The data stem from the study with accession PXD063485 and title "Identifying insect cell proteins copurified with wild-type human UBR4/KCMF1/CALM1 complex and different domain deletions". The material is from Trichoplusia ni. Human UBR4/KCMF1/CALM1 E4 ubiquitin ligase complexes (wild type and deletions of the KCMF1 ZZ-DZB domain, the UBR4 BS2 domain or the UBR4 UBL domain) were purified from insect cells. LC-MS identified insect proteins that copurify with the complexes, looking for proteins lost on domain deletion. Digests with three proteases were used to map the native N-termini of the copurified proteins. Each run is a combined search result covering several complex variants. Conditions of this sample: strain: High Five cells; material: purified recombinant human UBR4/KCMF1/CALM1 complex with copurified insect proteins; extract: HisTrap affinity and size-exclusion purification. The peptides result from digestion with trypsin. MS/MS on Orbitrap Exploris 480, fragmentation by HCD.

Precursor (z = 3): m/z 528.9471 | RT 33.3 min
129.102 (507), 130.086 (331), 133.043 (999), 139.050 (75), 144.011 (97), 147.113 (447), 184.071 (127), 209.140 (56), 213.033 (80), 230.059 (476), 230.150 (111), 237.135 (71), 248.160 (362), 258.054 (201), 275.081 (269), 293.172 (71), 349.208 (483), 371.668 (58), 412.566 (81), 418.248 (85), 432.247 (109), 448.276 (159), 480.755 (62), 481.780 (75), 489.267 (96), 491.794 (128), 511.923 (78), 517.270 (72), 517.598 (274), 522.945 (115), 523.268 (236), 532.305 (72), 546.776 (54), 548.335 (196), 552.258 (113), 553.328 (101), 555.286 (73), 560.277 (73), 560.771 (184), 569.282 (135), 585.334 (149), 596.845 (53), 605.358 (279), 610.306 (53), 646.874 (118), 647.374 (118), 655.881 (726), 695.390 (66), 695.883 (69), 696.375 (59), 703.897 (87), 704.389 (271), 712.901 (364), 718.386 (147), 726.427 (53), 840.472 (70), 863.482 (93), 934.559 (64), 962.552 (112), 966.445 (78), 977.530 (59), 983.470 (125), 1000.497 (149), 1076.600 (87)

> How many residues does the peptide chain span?
13 residues.

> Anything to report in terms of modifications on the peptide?
Yes, as follows: carbamidomethylation on C1.

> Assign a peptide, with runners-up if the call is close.
C[Carbamidomethyl]NTNIRLQHVTTK
Match confidence: 99%
Not ruled out: none in contention

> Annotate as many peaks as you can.
mz,ion
129.102,y1-H2O
130.086,y1-NH3
133.043,a1
147.113,y1
209.140,int HV-CO
230.150,y2-H2O
237.135,int HV
248.160,y2
258.054,b2-NH3
275.081,b2
293.172,y5(2+)
349.208,y3
371.668,b6-NH3(2+)
448.276,y4
491.794,y8(2+)
522.945,precursor-H2O(3+)
523.268,precursor-NH3(3+)
548.335,y9(2+)
560.277,b9-H2O(2+)
560.771,b9-NH3(2+)
569.282,b9(2+)
585.334,y5
596.845,y10-NH3(2+)
605.358,y10(2+)
610.306,b10-NH3(2+)
646.874,y11-H2O(2+)
647.374,y11-H2O(2+)+i
655.881,y11(2+)
703.897,y12-H2O(2+)
704.389,y12-NH3(2+)
712.901,y12(2+)
983.470,b8-NH3
1000.497,b8

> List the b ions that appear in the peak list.
b2, b8 and b9.

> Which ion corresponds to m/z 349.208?
The peak at m/z 349.208 comes from y3, that is, the last 3 residues (TTK), charge 1+.

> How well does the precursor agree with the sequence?
Theoretical m/z 528.9473; mass error -0.5 ppm.